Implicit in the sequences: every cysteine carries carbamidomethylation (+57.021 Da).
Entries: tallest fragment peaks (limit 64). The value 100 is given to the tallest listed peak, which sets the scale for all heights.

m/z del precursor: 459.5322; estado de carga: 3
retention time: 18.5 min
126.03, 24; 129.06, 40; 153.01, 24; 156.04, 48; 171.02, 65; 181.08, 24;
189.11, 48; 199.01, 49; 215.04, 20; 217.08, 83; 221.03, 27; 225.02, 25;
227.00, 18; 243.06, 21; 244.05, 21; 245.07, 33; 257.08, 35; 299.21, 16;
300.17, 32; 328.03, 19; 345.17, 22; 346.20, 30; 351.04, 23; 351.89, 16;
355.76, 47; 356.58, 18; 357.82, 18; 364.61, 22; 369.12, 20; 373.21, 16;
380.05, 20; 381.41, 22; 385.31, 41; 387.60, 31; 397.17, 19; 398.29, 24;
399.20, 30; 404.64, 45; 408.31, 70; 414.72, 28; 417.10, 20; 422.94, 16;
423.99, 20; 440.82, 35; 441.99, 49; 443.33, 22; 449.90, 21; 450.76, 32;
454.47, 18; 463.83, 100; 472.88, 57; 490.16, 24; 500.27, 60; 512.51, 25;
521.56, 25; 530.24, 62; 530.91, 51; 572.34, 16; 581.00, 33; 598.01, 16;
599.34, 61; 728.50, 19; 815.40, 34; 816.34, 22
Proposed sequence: ESTDESEVDKTH
Conf.: 0.99
Formula: C54H85N15O27 | Protein's organism: Homo sapiens | Observed mass: 1375.575 Da | Residues the ladder does not order: E1-S2
Peak labels: 156.04 y1 +H, 257.08 y2 +T, 385.31 y3 +K, 500.27 y4 +D, 599.34 y5 +V, 728.50 y6 +E, 364.61 y6²⁺, 815.40 y7 +S, 408.31 y7²⁺, 472.88 y8²⁺ +E, 530.24 y9²⁺ +D, 581.00 y10²⁺ +T, 387.60 y10³⁺, 217.08 b2 +ES, 189.11 a2, 300.17 b3-H2O or y5²⁺, 816.34 y7 13C

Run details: The sample originates from Homo sapiens. Conditions of this sample: strain: HEK293T; material: cells; treatment: biotin; extract: streptavidin pull-down of biotinylated proteins. Cleavage enzyme: trypsin. Mass spectrometer Orbitrap Fusion, fragmentation HCD. Fragment masses are of low resolution, good to about 0.5 m/z.